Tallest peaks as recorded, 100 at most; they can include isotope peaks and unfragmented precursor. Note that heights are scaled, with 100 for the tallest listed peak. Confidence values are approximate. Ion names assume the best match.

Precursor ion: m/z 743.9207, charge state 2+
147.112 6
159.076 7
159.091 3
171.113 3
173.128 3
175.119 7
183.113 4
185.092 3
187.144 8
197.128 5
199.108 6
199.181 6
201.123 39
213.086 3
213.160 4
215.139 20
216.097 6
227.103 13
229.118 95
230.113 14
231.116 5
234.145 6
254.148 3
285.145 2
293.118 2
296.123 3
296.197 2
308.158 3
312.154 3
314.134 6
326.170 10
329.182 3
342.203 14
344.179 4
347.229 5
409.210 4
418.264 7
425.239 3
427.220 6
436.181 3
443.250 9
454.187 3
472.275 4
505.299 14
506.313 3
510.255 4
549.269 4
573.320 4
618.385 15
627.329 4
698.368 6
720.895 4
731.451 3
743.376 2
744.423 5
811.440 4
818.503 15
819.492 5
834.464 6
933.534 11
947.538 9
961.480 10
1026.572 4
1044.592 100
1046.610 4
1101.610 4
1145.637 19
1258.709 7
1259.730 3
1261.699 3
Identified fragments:
y10	1044.592
b2	229.118
a2	201.123
int IT	215.139
y11	1145.637
y8	818.503
y6	618.385
y5	505.299
b3	342.203
int PE	227.103
int EIT-H2O	326.170
y9	947.538
b4	443.250
int IT-CO	187.144
y12	1258.709
int SA	159.076
y4	418.264
int TP	199.108
int PES	314.134
int PESI	427.220
y1	147.112
y2	234.145
int IT-H2O	197.128
y3	347.229
y10-H2O	1026.572
int EIT	344.179
y11++	573.320
int TP-CO	171.113
int PES-H2O	296.123
b4-H2O	425.239
Interpretation: VEITPESILSALSK
ID confidence: almost certain, 99%
Precursor mass error: -1.5 ppm | Intensity explained: 73% | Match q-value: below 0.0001 | From protein: Regulation of nuclear pre-mRNA domain-containing protein 2 (RPRD2, Q5VT52) | Protein positions: 514-527 | Observed mass: 1485.827 Da | Residues the ladder does not order: V1-E2, S7-I8

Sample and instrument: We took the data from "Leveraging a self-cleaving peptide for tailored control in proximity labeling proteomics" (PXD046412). Organism of origin: Homo sapiens. Conditions of this sample: material: cells; extract: streptavidin pull-down of biotinylated proteins. Digestion protease: trypsin. Spectra from Q Exactive HF. Note that fragments of known charge are reported as if singly charged.